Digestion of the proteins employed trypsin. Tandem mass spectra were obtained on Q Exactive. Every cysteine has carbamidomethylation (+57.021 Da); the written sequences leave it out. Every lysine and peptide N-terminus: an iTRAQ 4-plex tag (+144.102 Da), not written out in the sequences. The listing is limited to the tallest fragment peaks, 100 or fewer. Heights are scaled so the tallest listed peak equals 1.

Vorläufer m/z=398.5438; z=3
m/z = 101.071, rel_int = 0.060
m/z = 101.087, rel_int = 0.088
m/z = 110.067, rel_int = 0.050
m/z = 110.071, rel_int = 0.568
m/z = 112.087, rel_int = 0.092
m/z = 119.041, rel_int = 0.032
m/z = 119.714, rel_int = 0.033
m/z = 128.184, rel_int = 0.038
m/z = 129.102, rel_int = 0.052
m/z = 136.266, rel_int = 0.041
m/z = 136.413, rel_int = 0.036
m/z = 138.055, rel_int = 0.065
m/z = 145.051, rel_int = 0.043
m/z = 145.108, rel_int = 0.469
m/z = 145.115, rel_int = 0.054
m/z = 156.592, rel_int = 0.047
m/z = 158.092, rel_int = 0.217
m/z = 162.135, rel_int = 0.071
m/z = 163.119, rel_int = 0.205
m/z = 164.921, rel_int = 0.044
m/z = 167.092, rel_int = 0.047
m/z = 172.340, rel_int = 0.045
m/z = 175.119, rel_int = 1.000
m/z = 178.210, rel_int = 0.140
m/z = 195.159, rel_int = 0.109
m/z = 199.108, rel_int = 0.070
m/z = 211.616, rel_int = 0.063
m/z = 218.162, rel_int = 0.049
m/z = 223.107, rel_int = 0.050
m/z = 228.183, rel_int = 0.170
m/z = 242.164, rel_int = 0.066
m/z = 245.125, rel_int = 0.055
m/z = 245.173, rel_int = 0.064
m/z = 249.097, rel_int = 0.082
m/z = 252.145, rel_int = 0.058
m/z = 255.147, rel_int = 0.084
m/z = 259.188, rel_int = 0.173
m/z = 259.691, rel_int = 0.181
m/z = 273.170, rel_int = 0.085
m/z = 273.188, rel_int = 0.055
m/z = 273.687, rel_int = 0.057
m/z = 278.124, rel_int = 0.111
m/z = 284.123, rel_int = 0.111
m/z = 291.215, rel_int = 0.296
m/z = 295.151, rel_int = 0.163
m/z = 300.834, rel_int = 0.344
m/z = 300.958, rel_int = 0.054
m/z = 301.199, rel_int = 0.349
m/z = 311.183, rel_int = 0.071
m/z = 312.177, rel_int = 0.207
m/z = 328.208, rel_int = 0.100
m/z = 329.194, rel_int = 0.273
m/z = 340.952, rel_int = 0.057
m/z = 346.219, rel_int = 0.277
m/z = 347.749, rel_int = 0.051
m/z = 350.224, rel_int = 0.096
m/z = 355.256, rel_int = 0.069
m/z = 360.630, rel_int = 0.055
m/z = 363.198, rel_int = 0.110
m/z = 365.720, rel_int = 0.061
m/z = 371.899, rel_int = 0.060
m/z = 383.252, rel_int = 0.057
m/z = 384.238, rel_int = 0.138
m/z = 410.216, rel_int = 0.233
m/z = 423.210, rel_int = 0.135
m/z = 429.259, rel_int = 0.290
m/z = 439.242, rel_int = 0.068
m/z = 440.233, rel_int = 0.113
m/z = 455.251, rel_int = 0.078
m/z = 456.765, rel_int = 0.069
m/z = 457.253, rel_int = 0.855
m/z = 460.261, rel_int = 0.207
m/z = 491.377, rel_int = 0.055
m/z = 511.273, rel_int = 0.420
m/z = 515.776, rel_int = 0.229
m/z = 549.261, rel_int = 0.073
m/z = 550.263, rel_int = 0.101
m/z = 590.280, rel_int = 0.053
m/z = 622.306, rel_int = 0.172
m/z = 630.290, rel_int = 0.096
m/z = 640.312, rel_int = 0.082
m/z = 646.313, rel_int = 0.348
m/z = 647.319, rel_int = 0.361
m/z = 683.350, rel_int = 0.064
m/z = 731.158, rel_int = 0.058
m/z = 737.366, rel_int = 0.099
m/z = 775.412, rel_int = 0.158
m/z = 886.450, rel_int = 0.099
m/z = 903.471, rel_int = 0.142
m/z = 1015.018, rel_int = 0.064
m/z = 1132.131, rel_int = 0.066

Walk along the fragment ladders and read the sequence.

At charge 3+, a precursor m/z of 398.5438 gives a neutral mass of 1192.610 Da.

From a start of water plus a proton (19.018), the y ions read from the C-terminal end:
y1 175.119: +156.101 = R
y2 312.177: +137.058 = H
y3 440.233: +128.056 = Q
y4 511.273: +71.040 = A
y5 640.312: +129.039 = E
y6 737.366: +97.054 = P
From the final y ion to the whole peptide (MH+): 456.25 = an unresolved gap

Beginning at a proton (1.007), read the b ions from the N-terminus:
b1 242.164: +241.157 = P with the terminal +144.10
b2 329.194: +87.030 = S
b3 457.253: +128.059 = Q
b5 683.350: +226.097 = maybe E + P; order not shown

The assignment is PSQPEAQHR, and calculation gives its mass as 1192.607 Da.

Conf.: 99%
Fragment matches: 175.12 (y1+); 312.18 (y2+); 156.59 (y2++); 440.23 (y3+); 511.27 (y4+); 640.31 (y5+); 737.37 (y6+); 242.16 (b1+); 329.19 (b2+); 457.25 (b3+); 683.35 (b5+); 158.09 (y1-NH3+); 295.15 (y2-NH3+); 423.21 (y3-NH3+); 622.31 (y5-H2O+); 311.18 (b2-H2O+); 439.24 (b3-H2O+); 301.20 (a2+); 429.26 (a3+); 101.07 (imm(Q)); 110.07 (imm(H)); 112.09 (imm(R-NH3)); 145.11 (whole tag)